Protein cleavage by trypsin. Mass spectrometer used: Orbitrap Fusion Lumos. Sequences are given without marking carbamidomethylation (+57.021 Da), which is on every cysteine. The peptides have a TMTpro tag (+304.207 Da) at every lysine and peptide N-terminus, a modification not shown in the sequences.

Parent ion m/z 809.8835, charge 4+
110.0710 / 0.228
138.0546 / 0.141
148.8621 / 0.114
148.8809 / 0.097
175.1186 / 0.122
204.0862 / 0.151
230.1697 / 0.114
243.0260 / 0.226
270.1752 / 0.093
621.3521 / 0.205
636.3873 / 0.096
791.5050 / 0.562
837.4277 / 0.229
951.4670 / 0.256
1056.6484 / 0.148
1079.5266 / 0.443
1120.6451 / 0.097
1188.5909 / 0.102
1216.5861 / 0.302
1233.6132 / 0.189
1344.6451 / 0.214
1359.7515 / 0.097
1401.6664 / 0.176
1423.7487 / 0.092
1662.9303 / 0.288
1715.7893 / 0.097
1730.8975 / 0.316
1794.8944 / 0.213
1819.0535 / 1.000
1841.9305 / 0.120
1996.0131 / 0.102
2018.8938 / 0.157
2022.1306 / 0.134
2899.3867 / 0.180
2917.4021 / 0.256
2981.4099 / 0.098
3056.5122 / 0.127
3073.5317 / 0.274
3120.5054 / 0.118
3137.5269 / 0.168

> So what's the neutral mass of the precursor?
A neutral mass of 3235.505 Da follows from (m/z − 1.00728) × 4.

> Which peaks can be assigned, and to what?
ion	m/z
y1	175.1186
y4	791.5050
b3	621.3521
b5	837.4277
b6	951.4670
b7	1079.5266
b8	1216.5861
b9	1344.6451
b10	1401.6664
b13	1715.7893
b16	2018.8938
y7-H3PO4	1120.6451
y10-H3PO4	1423.7487
y14-H3PO4	1794.8944
a8	1188.5909
immonium H	110.0710

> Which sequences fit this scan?
1. STQSENQHQGAQDTSDLM[+15.9949]S[+79.9663]PSKR [very high]

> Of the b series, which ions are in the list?
b3, b5, b6, b7, b8, b9, b10, b13 and b16.

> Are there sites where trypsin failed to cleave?
Missed cleavage count: 1; located after K22.